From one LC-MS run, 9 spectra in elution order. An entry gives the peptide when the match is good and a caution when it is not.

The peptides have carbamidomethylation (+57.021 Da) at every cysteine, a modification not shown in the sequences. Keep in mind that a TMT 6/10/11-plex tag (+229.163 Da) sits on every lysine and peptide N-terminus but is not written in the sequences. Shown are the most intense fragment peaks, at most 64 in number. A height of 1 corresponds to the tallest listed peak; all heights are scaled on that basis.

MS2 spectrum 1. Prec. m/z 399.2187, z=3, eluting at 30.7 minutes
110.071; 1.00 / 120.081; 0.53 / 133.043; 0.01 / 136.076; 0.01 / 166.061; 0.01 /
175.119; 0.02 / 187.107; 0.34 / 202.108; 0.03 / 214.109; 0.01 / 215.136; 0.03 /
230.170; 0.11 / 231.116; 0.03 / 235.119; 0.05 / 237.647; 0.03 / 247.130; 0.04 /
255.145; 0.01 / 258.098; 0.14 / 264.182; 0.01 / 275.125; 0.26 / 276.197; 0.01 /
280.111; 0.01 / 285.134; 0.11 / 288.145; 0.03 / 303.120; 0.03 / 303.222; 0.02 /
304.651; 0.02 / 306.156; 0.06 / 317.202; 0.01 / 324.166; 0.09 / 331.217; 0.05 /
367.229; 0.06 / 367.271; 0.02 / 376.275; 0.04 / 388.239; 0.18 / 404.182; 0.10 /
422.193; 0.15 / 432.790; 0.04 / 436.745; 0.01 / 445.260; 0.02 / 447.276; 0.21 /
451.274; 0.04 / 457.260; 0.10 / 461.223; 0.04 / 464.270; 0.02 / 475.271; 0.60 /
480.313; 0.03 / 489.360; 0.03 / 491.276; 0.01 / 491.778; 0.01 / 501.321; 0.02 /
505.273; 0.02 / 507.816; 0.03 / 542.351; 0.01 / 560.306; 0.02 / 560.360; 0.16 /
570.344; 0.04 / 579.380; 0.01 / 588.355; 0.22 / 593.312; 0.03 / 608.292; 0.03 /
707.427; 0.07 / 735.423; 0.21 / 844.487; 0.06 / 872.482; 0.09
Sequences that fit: {"TGSLFHHPA": "99%"}
Molecular formula: C52[13C]4H83N14[15N]O14
Precursor neutral mass: 1194.634 Da
Peak labels:
187.107,y2 +PA
324.166,y3 +H
461.223,y4 +H
231.116,y4^2+
608.292,y5 +F
304.651,y5^2+
331.217,b1 +T
388.239,b2 +G
475.271,b3 +S
588.355,b4 +L
735.423,b5 +F
872.482,b6 +H
436.745,b6^2+
505.273,b7^2+ +H
306.156,y3-H2O
457.260,b3-H2O
570.344,b4-H2O
303.222,a1
447.276,a3
560.360,a4
707.427,a5
844.487,a6
235.119,int(HP)
247.130,int(HH-CO)
275.125,int(HH)
285.134,int(FH)
422.193,int(FHH)
110.071,Imm-H
120.081,Imm-F
230.170,cleaved tag

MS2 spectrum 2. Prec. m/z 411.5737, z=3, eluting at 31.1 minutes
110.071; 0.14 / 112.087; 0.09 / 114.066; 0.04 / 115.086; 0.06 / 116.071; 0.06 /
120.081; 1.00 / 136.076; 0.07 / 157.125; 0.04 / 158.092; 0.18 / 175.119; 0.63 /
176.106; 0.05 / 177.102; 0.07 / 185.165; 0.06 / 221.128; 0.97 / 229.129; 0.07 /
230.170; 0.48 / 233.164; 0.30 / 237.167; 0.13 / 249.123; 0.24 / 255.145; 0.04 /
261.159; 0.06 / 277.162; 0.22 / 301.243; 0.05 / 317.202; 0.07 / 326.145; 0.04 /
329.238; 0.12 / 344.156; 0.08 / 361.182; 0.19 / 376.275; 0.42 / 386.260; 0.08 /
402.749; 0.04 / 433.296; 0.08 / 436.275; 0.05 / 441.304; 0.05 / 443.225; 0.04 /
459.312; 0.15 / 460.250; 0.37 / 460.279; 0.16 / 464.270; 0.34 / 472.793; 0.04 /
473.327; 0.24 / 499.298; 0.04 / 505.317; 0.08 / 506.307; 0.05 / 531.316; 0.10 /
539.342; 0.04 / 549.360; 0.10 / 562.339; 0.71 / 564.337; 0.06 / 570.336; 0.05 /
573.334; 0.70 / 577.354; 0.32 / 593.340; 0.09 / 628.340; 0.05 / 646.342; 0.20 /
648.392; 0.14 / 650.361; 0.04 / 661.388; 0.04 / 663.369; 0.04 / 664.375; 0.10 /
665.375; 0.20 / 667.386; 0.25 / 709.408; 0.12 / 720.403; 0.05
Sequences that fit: {"VMADNPK": "90%"}
Molecular formula: C48[13C]8H95N11[15N]2O15S
Precursor neutral mass: 1231.699 Da
Peak labels:
376.275,y1 +K
473.327,y2 +P
237.167,y2^2+
329.238,b1 +V
460.279,b2 +M
531.316,b3 +A
646.342,b4 +D
301.243,a1
230.170,cleaved tag

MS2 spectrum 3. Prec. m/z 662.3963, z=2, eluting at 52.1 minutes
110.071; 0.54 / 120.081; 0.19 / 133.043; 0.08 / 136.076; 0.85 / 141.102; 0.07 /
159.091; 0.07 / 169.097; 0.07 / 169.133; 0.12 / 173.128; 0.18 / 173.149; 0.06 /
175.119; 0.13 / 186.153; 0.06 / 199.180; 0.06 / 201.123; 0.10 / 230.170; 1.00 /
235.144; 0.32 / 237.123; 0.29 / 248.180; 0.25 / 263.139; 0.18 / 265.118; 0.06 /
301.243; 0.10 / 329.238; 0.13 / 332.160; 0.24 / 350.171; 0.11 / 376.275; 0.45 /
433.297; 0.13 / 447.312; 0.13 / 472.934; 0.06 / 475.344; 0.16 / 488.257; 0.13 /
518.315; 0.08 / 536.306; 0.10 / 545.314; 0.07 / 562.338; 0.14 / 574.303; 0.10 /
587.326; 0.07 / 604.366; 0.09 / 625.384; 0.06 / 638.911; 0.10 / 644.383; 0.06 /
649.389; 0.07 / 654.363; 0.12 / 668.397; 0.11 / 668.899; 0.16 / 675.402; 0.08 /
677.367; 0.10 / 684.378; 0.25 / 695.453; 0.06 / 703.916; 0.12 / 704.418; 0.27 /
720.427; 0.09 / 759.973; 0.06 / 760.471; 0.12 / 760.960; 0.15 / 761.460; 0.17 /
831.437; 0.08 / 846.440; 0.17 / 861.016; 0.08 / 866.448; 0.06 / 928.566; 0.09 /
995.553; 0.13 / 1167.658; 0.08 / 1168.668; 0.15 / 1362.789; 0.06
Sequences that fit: {"VFQALCK": "90%"}
Molecular formula: C55[13C]8H104N12[15N]2O14S
Precursor neutral mass: 1322.778 Da
Peak labels:
376.275,y1 +K
536.306,y2 +C
649.389,y3 +L
720.427,y4 +A
995.553,y6 +FQ
329.238,b1 +V
604.366,b3 +FQ
675.402,b4 +A
301.243,a1
120.081,Imm-F
133.043,Imm-C(cam)
230.170,cleaved tag

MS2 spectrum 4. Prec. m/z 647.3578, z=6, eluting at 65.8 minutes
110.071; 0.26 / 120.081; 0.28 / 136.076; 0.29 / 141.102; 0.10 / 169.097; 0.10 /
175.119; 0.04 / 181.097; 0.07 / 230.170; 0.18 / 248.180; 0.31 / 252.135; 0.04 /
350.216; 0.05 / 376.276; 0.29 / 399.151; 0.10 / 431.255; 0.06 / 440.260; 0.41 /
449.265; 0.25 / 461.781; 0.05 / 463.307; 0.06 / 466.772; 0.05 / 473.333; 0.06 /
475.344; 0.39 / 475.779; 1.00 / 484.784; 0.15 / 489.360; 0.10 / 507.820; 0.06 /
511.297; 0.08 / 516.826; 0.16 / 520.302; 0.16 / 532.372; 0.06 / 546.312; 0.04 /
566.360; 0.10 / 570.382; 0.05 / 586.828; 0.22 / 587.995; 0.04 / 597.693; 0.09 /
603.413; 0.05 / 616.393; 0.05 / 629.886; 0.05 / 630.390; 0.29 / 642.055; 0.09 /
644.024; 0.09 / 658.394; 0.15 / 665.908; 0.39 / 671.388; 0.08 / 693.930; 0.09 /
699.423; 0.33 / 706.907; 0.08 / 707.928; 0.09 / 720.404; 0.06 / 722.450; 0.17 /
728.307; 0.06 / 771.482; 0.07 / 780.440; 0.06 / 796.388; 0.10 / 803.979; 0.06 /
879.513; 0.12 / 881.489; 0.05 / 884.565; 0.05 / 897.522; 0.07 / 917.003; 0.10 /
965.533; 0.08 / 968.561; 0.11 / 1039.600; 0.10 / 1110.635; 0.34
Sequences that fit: {"KGPGMENPVAVTIFFGANDSSLKDENPK": "60%", "something unlisted": "40%"}
Precursor neutral mass: 3878.103 Da
Peak labels:
376.276,y1 +K
473.333,y2 +P
917.003,y13^2+
586.828,b7^2+
720.404,b10^2+ +PVA
120.081,Imm-F
230.170,cleaved tag

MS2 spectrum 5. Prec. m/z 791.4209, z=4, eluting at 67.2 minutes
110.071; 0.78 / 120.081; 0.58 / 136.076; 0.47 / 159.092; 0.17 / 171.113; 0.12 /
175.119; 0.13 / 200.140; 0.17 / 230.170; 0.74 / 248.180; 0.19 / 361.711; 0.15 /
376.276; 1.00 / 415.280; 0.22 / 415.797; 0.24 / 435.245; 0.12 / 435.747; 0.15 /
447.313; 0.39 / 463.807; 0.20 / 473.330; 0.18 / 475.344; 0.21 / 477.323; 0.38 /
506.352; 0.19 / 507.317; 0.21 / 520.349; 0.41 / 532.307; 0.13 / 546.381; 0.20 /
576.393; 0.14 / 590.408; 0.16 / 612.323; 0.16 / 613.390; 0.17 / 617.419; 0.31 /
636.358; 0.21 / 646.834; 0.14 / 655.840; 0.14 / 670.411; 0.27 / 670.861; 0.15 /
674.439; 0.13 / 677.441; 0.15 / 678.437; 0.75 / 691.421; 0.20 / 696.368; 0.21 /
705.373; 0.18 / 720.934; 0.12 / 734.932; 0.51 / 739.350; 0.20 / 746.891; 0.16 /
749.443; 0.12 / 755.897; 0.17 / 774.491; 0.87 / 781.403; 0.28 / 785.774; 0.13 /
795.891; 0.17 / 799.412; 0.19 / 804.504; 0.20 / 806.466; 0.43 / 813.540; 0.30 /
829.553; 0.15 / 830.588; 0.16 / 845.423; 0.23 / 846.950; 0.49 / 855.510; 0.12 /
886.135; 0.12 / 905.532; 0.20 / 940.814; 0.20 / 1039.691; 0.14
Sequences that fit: {"GLQVVEHACSVTSLM(+15.99)LGETMPSITK": "90%", "GLQVVEHACSVTSLMLGETM(+15.99)PSITK": "10%"}
Too few site-determining ions to place the modification firmly.
Molecular formula: C130[13C]8H234N32[15N]2O43S3
Precursor neutral mass: 3161.654 Da
Peak labels, taking the likeliest candidate:
376.276,y1 +K
477.323,y2 +T
590.408,y3 +I
677.441,y4 +S
774.491,y5 +P
905.532,y6 +M
855.510,b6
532.307,b8^2+ +HA
612.323,b9^2+ +C
655.840,b10^2+ +S
705.373,b11^2+ +V
755.897,b12^2+ +T
799.412,b13^2+ +S
646.834,b10-H2O^2+
696.368,b11-H2O^2+
746.891,b12-H2O^2+
846.950,b14-H2O^2+
110.071,Imm-H
230.170,cleaved tag

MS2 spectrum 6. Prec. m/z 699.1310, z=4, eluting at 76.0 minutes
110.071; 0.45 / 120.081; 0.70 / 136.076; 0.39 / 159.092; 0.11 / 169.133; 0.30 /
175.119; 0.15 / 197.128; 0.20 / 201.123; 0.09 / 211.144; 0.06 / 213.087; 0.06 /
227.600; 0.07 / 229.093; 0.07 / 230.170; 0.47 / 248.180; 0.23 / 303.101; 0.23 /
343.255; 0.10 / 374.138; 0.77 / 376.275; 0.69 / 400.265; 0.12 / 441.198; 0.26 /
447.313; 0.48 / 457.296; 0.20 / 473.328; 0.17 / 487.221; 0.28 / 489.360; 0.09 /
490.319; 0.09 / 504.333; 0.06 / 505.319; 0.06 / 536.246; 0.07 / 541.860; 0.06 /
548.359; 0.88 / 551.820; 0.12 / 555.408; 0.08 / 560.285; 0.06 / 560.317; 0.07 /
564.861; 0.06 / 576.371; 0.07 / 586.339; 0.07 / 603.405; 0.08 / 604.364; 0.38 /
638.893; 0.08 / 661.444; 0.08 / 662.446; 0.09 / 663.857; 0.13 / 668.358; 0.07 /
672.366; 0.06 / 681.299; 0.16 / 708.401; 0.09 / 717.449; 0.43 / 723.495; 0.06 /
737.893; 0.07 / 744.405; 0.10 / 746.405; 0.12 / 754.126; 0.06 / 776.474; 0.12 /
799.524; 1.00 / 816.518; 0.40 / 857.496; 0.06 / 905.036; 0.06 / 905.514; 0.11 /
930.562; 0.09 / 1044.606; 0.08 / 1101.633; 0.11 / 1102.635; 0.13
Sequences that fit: {"INFLVNNGGGQFMAPVEDITAK": "99%"}
Molecular formula: C120[13C]8H203N29[15N]2O36S
Precursor neutral mass: 2792.495 Da
Peak labels:
376.275,y1 +K
447.313,y2 +A
548.359,y3 +T
661.444,y4 +I
776.474,y5 +D
905.514,y6 +E
343.255,b1 +I
457.296,b2 +N
604.364,b3 +F
717.449,b4 +L
816.518,b5 +V
930.562,b6 +N
1044.606,b7 +N
1101.633,b8 +G
576.371,a3
229.093,int(NGG)
441.198,int(PVED)
120.081,Imm-F
230.170,cleaved tag
1102.635,b8 isotope

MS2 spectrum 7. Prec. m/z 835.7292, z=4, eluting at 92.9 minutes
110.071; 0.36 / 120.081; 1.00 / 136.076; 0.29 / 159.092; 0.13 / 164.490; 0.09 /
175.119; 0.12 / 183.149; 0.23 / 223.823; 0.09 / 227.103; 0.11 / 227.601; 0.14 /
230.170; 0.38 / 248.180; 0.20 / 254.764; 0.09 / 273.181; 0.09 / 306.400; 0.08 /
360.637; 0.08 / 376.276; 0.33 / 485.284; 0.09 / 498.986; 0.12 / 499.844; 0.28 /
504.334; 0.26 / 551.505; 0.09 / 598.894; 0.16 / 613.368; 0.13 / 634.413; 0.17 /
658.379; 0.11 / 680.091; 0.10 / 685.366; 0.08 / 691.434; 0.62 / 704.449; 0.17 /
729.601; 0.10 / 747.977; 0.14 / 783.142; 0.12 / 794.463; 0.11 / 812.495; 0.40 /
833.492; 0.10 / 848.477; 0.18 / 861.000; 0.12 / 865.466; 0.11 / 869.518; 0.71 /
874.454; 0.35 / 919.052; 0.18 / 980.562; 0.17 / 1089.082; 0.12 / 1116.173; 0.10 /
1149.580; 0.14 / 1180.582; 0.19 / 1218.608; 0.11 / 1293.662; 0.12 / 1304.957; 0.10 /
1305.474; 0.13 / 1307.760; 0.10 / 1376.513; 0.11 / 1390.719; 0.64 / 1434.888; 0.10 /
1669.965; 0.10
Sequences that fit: {"LAQKVPTANLENVLPLAEDFTEILSR": "99%"}
Molecular formula: C145[13C]8H253N35[15N]2O45
Precursor neutral mass: 3338.888 Da
Peak labels:
175.119,y1 +R
865.466,y7
1180.582,y10 +AED
1293.662,y11 +L
1390.719,y12 +P
499.844,b5^2+
598.894,b7^2+ +PT
634.413,b8^2+ +A
691.434,b9^2+ +N
747.977,b10^2+ +L
812.495,b11^2+ +E
869.518,b12^2+ +N
919.052,b13^2+ +V
1116.173,b17^2+
861.000,b12-NH3^2+
120.081,Imm-F
230.170,cleaved tag

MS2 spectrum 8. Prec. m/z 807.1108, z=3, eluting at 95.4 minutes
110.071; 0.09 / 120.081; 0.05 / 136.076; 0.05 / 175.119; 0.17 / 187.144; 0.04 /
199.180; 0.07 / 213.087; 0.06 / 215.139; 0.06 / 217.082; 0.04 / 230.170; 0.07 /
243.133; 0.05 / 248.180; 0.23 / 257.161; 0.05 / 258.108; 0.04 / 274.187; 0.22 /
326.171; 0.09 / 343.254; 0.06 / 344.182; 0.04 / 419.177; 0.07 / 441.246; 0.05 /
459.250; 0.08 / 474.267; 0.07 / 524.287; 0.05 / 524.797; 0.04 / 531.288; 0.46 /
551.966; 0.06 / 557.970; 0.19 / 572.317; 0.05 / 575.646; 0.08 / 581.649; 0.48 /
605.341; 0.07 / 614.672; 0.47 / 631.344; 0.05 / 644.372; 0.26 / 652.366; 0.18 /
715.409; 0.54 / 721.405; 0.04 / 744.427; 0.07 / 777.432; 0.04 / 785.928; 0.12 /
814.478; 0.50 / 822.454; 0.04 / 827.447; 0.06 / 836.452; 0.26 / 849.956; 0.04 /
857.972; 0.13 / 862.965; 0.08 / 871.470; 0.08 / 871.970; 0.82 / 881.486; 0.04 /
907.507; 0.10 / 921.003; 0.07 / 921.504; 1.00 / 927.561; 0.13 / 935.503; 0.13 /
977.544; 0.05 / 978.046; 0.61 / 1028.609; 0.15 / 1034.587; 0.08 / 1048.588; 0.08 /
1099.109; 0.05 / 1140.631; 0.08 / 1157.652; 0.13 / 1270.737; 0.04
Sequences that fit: {"GVDIYTGLLSALASVPTLPSES": "60%", "something unlisted": "40%"}
Precursor neutral mass: 2418.311 Da
Peak labels:
419.177,y4
777.432,b5
935.503,b7 +TG
1048.588,b8 +L
217.082,y2-H2O
907.507,a7
136.076,Imm-Y
230.170,cleaved tag

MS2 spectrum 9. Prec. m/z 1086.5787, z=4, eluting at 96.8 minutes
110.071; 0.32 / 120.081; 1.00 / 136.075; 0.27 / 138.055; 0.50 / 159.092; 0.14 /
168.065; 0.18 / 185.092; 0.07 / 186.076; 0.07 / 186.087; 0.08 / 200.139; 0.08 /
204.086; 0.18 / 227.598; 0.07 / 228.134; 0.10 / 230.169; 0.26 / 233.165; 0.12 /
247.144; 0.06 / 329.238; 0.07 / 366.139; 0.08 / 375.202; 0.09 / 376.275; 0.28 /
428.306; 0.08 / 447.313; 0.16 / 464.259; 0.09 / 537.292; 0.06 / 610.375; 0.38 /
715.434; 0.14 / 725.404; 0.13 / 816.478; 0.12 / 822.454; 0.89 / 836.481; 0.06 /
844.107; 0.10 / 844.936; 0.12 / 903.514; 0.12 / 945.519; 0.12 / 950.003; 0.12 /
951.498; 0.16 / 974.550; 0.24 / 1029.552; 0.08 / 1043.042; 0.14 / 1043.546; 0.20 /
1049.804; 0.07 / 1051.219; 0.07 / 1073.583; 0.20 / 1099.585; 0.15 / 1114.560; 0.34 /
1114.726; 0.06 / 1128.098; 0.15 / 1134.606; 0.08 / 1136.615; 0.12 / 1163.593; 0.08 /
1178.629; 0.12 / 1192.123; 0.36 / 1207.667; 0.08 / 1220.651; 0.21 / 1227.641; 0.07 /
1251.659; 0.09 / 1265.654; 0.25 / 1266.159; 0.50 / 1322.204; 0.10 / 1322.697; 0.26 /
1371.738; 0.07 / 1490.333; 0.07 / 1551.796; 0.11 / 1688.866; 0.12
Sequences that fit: {"VVTWTEQFPYAHPLWLGQFIVFLNIYEPDYAK": "99%"}
Molecular formula: C208[13C]8H306N42[15N]2O51
Precursor neutral mass: 4342.286 Da
Peak labels:
376.275,y1 +K
447.313,y2 +A
610.375,y3 +Y
725.404,y4 +D
822.454,y5 +P
951.498,y6 +E
1114.560,y7 +Y
1227.641,y8 +I
329.238,b1 +V
428.306,b2 +V
715.434,b4 +TW
816.478,b5 +T
945.519,b6 +E
1073.583,b7 +Q
1220.651,b8 +F
1551.796,b11 +PYA
1688.866,b12 +H
844.936,b12^2+
950.003,b14^2+ +PL
1043.042,b15^2+ +W
1099.585,b16^2+ +L
1128.098,b17^2+ +G
1192.123,b18^2+ +Q
1265.654,b19^2+ +F
1322.204,b20^2+ +I
1371.738,b21^2+ +V
186.087,int(GQ)
200.139,int(LN-CO)
228.134,int(LN)
247.144,int(VF)
375.202,int(FLN)
110.071,Imm-H
120.081,Imm-F
136.075,Imm-Y
159.092,Imm-W
230.169,cleaved tag
1043.546,b15^2+ isotope
1266.159,b19^2+ isotope
1322.697,b20^2+ isotope

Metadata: In terms of species, the sample is from Mus musculus. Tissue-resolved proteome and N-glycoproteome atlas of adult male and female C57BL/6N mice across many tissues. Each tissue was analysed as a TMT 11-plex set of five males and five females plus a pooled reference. Conditions of this sample: strain: C57BL/6N; sex: male and female mixed in TMT set. Protease: trypsin. Which instrument and fragmentation? Orbitrap Exploris 240 and HCD.